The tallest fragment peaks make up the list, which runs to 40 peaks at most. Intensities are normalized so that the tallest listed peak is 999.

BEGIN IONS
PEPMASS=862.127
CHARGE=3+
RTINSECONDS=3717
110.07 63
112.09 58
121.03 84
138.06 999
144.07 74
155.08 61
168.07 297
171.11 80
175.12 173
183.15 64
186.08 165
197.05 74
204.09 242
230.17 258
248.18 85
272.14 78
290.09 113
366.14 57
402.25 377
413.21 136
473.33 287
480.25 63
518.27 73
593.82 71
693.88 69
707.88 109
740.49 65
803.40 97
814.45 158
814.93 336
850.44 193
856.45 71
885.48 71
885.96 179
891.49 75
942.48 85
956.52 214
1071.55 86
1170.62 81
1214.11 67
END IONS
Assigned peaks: 175.12 = y1, 402.25 = y3, 814.45 = y7, 885.48 = y8, 956.52 = y9, 1071.55 = y10, 1170.62 = y11, 891.49 = y16²⁺, 518.27 = b2, 803.40 = b5, 480.25 = b6²⁺, 593.82 = b8²⁺, 707.88 = b10²⁺, 814.93 = b12²⁺, 850.44 = b13²⁺, 885.96 = b14²⁺, 272.14 = y2-NH3, 942.48 = b6-NH3, 856.45 = parent-NH3³⁺, 171.11 = internal LG, 413.21 = internal PTVD, 112.09 = R-NH3 immonium, 230.17 = tag ion
Likeliest peptide: [TMT6plex]-C[Carbamidomethyl]QLGDRLNVEVDAAPTVDLNR (prob. 99%)
Chemical formula: C105[13C]4H183N32[15N]O37S | Calculated monoisotopic mass: 2583.3278 Da | Intensity explained: 52% | Cleavages seen: 11 of 20 | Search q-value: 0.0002 | Neutral mass: 2583.359 Da | Order not fixed by the main ion series: C1-Q2, L3-D5, L7-N8, V9-E10, P15-D18, L19-N20

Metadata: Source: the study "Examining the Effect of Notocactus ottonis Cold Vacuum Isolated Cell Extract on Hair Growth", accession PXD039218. Skin proteins extracted, FASP trypsin digestion, TMT 10-plex labelling, basic pH reversed-phase stage-tip fractionation into 12 fractions, LC-MS/MS on Q Exactive. Conditions of this sample: organism: Mus musculus; material: skin; treatment: vehicle (propylene glycol, ethanol, water); time: 1 week; fraction: 4. Protease: trypsin. The peptide ions were fragmented by HCD; the mass spectrometer was Q Exactive.